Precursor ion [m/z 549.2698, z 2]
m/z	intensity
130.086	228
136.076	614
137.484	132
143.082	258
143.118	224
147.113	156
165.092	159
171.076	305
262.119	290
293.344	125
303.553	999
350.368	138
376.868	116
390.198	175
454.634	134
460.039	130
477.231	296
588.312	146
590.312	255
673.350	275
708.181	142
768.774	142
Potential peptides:
  GGFVM(ox)LSNEK (confidence 0.99)
PTMs: oxidation on M5 | Explained intensity: 31% | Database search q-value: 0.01 | Protein: Vitamin K-dependent protein S (PROS1, A0A3Q2HAN3) | Protein's organism: Equus caballus
Fragment assignments:
130.086 → y1-NH3
147.113 → y1
262.119 → b3
390.198 → y3
477.231 → y4
590.312 → y5
673.350 → y6-CH4SO

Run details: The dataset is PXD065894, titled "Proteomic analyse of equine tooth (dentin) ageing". Species: Equus caballus. Label-free proteomics of equine cheek tooth dentin to find protein changes with ageing and with dental disease (apical infection). Teeth came from three groups of five horses: mature adult, old (healthy, age-matched control for disease) and diseased; this dataset is the dentin part of a four-tissue study. Sample details: material: dentin. Protease: trypsin. Spectra from Q Exactive HF.